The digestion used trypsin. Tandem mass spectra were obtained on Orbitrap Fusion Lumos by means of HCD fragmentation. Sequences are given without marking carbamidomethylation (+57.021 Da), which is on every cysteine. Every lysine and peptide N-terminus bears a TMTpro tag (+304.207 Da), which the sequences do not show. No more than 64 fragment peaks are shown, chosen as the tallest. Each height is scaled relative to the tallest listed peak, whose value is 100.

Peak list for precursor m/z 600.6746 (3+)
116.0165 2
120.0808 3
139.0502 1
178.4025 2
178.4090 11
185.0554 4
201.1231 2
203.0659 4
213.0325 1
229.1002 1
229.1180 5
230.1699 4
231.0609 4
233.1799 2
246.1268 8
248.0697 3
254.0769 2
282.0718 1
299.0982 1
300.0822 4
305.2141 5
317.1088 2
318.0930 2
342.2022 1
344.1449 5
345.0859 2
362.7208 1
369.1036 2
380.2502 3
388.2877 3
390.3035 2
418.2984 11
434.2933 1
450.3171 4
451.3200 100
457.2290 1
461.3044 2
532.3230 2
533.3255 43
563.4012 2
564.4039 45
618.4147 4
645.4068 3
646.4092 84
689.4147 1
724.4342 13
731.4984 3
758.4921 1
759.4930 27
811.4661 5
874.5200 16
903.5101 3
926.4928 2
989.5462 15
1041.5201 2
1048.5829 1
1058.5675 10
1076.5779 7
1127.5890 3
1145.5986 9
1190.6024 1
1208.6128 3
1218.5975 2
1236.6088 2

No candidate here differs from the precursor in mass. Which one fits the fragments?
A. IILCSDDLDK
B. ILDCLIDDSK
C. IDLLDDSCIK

IDLLDDSCIK, option C. Compare the matched b and y ions: 2 for A, 3 for B and 15 for C.

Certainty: confident
Matched peaks:
185.0554 internal DS-H2O
201.1231 internal DL-CO
203.0659 internal DS
229.1180 internal DL
231.0609 internal DD
248.0697 internal SC
300.0822 internal DDS-H2O
305.2141 intact tag
318.0930 internal DDS
342.2022 internal DLL
344.1449 internal LDD
362.7208 y(3)^2
390.3035 a(1)
418.2984 b(1)
434.2933 y(1)-NH3
451.3200 y(1)
457.2290 internal DLLD
533.3255 b(2)
564.4039 y(2)
618.4147 a(3)
646.4092 b(3)
724.4342 y(3)
731.4984 a(4)
759.4930 b(4)
811.4661 y(4)
874.5200 b(5)
926.4928 y(5)
989.5462 b(6)
1041.5201 y(6)
1048.5829 a(7)
1058.5675 b(7)-H2O
1076.5779 b(7)
1208.6128 a(8)
1218.5975 b(8)-H2O
1236.6088 b(8)